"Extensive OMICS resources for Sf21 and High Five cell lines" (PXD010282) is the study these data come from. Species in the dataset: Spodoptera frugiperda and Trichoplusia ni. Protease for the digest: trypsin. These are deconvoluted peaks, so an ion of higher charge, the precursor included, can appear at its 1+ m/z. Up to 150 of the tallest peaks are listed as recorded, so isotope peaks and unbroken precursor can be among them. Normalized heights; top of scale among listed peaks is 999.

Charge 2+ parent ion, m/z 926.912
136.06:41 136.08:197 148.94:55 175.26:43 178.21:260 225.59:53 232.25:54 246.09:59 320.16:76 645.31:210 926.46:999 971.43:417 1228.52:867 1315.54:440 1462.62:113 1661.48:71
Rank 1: VGYAFSPC(cam)PNDNVC(cam)PR
Chance of being right: 0.90
Lower-ranked matches: none
Mods: carbamidomethylation on C8 and carbamidomethylation on C14
Bond coverage: 6 of 15
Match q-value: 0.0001
Source protein: Methyltransferase-like protein 17, mitochondrial (LOC113492307, A0A7E5VBA2)
Position in protein: 323-338
Species: Trichoplusia ni
Precursor neutral mass: 1851.809 Da
Assigned peaks:
1228.52	y10
1315.54	y11
971.43	y8
645.31	y5
136.08	Y immonium
1462.62	y12
320.16	b3